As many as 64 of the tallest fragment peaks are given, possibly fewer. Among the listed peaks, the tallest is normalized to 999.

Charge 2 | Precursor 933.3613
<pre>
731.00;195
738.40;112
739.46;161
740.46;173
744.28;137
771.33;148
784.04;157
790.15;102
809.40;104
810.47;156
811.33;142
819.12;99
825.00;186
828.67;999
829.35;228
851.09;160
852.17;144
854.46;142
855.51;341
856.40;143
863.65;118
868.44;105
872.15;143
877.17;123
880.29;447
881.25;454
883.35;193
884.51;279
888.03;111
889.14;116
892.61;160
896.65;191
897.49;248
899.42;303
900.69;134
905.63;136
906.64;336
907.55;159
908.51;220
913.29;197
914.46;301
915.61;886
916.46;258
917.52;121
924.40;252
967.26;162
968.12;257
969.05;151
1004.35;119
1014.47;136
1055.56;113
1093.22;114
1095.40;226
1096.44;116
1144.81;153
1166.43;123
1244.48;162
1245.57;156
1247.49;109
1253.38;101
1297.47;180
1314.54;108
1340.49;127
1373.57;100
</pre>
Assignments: y8 at 967.26; y10 +GA at 1095.40; y11 +A at 1166.43; y12 +S at 1253.38; y13 +S at 1340.49; b8 at 771.33; b10 +GA at 899.42; b11 +D at 1014.47; b13 +DD at 1244.48; b14 +E at 1373.57; b9-H2O at 810.47; parent-H2O++ at 924.40; y10 M+1 at 1096.44; b13 M+1 at 1245.57
Likeliest peptide: LNALNSSAGADDDEDDDE
Est. probability: 0.99
Close rivals: n/a
Mods: none
Molecular formula: C71H108N20O39
Intensity explained: 18%
Bond coverage: 8 of 17
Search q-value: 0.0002
Neutral mass: 1864.708 Da

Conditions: The proteins underwent trypsin digestion. Fragmentation technique: CID. The fragment scans are low resolution (about ±0.5 m/z).